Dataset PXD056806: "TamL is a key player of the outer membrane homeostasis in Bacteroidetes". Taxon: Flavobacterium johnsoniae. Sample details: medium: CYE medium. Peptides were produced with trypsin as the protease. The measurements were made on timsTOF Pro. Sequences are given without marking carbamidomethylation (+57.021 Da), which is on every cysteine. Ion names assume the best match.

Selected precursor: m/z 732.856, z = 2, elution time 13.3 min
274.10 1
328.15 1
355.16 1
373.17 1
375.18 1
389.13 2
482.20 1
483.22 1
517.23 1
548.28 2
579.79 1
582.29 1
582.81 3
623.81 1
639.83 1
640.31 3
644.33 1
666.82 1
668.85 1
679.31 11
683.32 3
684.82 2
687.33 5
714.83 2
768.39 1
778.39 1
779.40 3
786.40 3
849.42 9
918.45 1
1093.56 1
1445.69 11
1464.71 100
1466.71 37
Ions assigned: 355.16 = b4-18, 373.17 = b4, 548.28 = y5, 582.29 = y11^2+, 679.31 = y6, 683.32 = y13^2+, 687.33 = b7, 768.39 = b8-18, 778.39 = y7, 786.40 = b8, 849.42 = y8, 1464.71 = p
Peptide matches:
#1 VSDADKAVMSQSAR 99%
Theoretical neutral mass: 1463.7038 Da; Matched intensity: 63%; Bond coverage: 7 of 13; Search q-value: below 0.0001; Observed mass: 1463.697 Da; Order not shown by the fragments: S2-D3, D5-K6, S10-R14